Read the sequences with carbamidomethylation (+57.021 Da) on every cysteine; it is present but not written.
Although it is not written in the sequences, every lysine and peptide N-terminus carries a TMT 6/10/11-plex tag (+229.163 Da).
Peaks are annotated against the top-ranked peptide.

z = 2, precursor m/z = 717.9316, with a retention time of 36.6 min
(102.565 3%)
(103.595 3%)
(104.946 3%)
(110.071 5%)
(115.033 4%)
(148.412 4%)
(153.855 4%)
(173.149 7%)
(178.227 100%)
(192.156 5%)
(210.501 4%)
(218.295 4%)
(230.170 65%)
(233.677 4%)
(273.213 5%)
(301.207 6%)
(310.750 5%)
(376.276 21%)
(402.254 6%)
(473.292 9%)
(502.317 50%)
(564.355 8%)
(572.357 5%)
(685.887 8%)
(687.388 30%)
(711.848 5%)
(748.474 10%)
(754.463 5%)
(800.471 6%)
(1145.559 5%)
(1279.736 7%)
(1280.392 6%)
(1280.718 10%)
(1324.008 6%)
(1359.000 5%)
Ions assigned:
* 376.276 = y1
* 564.355 = y3
* 748.474 = y5
* 301.207 = b1
* 402.254 = b2
* 473.292 = b3
* 572.357 = b4
* 687.388 = b5
* 800.471 = b6
* 273.213 = a1
* 230.170 = intact tag
Candidates, best first: {"ATAVDIATSK": "confident, 99%"}
Molecular formula: C57[13C]8H113N13[15N]2O20; Calculated mass: 1433.8495 Da; Precursor mass error: -0.6 ppm; Share of listed intensity explained: 40%; Bond coverage: 8 of 9; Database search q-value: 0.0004; Source protein: Heat shock 70 kDa protein 12A (Hspa12a, A0A8I6A691); Taxon: Rattus norvegicus; Order not fixed by the main ion series: T8-S9

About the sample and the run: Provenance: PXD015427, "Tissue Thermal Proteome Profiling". The sample analysed here came from Rattus norvegicus. Proteolysis: trypsin. Instrument: Q Exactive, HCD.